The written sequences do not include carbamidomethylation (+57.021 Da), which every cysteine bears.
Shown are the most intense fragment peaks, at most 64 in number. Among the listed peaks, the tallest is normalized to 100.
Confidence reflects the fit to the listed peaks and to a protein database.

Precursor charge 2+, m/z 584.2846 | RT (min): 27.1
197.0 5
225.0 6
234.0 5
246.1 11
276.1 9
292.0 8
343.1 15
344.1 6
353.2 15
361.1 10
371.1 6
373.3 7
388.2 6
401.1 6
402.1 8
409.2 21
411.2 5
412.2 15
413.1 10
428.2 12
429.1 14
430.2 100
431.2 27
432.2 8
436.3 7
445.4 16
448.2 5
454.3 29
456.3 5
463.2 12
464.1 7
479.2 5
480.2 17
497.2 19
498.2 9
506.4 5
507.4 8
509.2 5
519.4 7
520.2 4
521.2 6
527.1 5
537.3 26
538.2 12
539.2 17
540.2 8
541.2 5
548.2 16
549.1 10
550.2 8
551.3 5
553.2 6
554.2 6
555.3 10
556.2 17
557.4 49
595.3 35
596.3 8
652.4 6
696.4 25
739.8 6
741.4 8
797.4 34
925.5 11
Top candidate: EIQTTDAYAR
Confidence: 99%
Calculated monoisotopic mass: 1166.5568 Da | Precursor mass error: -1.8 ppm | Share of listed intensity explained: 31% | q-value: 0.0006 | Source protein: Retrotransposon hot spot protein (RHS) (TCDM_12759, V5A4R3) | Position in protein: 177-186 | Precursor neutral mass: 1166.555 Da
Fragment matches: 246.1 (y2); 343.1 (a3); 353.2 (b3-H2O); 371.1 (b3); 409.2 (y3); 454.3 (b4-H2O); 463.2 (y4-NH3 or y8++); 480.2 (y4); 555.3 (b5-H2O); 595.3 (y5); 596.3 (y5 isotope); 696.4 (y6); 741.4 (b7-H2O); 797.4 (y7); 925.5 (y8)

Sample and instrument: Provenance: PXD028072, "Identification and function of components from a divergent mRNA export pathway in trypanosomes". The sample is from Trypanosoma cruzi Dm28c. Sample details: strain: Dm28c; treatment: pull-down bait TceIF4AIII. Digestion of the proteins employed trypsin. Measurements were performed with LTQ Orbitrap XL ETD as the instrument. Low-resolution MS/MS; allow 0.5 m/z on fragment masses.